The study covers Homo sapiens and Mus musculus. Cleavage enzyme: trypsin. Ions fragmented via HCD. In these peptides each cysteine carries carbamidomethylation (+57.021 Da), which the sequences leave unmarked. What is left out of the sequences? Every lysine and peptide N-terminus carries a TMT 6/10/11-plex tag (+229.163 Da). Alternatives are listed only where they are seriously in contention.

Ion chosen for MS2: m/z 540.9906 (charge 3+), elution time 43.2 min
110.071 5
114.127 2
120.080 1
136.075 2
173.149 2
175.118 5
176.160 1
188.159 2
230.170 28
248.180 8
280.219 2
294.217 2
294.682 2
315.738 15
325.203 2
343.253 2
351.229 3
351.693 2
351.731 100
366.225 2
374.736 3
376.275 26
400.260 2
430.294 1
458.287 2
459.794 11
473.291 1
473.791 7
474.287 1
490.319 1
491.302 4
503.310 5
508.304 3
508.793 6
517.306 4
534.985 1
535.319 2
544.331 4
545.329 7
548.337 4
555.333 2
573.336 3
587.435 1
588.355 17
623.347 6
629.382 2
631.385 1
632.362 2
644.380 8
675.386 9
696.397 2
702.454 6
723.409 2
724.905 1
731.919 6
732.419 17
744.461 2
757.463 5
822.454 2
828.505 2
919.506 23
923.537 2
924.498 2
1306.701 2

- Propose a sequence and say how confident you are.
  * KDPFSPDK (prob. 99%)

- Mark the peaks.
  376.275: y1
491.302: y2
588.355: y3
294.682: y3 2+
675.386: y4
822.454: y5
919.506: y6
294.217: b1 2+
702.454: b2
351.731: b2 2+
400.260: b3 2+
473.791: b4 2+
517.306: b5 2+
623.347: b7 2+
473.291: y2-H2O
508.304: b5-H2O 2+
508.793: b5-NH3 2+
534.985: prec-H2O 3+
535.319: prec-NH3 3+
120.080: Imm-F
230.170: tag ion

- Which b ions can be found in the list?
  b1, b2, b3, b4, b5 and b7.

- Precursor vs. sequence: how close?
  A theoretical m/z of 540.9903 puts the error at +0.5 ppm.

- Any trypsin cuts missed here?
  The chain stayed uncut after K1, which makes 1.

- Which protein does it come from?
  Breast cancer metastasis-suppressor 1-like protein (BRMS1L, Q5PSV4, Homo sapiens), residues 193 to 200 (shared; other genes: 1).